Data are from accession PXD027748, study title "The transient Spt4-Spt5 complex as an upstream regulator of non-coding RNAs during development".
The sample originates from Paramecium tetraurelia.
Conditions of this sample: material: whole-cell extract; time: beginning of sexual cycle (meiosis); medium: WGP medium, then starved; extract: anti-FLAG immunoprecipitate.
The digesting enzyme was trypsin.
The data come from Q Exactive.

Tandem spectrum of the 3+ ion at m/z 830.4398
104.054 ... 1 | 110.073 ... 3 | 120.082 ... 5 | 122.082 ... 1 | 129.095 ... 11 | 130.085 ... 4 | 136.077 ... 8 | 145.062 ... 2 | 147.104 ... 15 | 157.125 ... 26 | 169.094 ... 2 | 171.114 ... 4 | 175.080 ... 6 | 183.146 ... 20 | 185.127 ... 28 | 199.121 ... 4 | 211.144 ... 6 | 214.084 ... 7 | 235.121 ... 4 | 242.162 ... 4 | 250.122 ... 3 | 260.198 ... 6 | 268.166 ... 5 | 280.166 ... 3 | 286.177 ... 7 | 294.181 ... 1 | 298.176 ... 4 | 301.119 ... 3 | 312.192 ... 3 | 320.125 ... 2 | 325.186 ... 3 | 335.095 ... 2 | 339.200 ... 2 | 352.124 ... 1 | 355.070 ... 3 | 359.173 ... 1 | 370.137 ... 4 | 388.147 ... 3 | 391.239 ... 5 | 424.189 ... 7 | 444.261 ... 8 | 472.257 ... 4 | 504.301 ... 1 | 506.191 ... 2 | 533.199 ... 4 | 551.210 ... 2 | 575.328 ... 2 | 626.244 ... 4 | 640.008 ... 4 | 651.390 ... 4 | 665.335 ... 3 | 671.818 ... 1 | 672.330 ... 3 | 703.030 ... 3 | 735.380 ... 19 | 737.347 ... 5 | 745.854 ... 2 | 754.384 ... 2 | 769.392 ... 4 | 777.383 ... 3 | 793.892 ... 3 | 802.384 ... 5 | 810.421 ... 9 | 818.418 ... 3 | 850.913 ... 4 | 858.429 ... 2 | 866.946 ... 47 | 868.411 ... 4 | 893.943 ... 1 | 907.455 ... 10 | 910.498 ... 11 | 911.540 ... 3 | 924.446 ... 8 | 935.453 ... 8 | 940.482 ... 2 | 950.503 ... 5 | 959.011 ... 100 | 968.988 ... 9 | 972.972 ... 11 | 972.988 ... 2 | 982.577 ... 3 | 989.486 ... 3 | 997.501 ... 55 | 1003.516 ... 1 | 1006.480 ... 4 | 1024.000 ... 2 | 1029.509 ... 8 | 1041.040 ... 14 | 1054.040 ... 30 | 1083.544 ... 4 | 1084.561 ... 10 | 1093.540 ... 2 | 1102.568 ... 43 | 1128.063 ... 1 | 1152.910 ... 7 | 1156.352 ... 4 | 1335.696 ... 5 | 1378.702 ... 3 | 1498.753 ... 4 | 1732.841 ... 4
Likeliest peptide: AITPLGGFPHYGEIRNDFLMLK (99%)
Elemental formula: C116H177N29O30S | Precursor error: +1.6 ppm | Matched intensity: 42% | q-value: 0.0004 | Residues whose order the peaks leave open: A1-I2, G12-E13, I14-D17, F18-L19, L21-K22
Annotated peaks: 104.05 imm. M, 110.07 imm. H, 120.08 imm. F, 130.09 y1-NH3, 136.08 imm. Y, 185.13 b2, 260.20 y2, 268.17 b3-H2O, 286.18 b3, 294.18 int. ITP-H2O, 312.19 int. ITP, 325.19 int. PLGG, 359.17 int. GGFP, 391.24 y3, 472.26 int. PLGGF, 575.33 y9^2+, 651.39 y5, 735.38 y19^3+, 818.42 y13^2+, 858.43 y14-NH3^2+, 866.95 y14^2+, 940.48 y15^2+, 968.99 y16^2+, 997.50 y17^2+, 1041.04 b19-H2O^2+, 1054.04 y18^2+, 1102.57 y19^2+, 1335.70 y11, 1498.75 y12